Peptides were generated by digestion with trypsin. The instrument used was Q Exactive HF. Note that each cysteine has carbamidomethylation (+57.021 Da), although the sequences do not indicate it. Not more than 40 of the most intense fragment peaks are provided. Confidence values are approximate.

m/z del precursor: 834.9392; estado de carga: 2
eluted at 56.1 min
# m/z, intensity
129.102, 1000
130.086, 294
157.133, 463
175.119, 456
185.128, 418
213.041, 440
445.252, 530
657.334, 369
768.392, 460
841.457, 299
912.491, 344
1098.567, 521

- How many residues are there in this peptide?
  The peptide has 15 residues.

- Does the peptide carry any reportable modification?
  Negative.

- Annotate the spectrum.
  445.252 -> y4 | 1098.567 -> y10 | 157.133 -> a2 | 175.119 -> y1 | 185.128 -> b2 | 657.334 -> y6 | 912.491 -> y9 | 841.457 -> y8

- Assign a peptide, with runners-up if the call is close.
  AIEKEWAALPDAAQR 99%

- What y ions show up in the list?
  y1, y4, y6, y8, y9 and y10.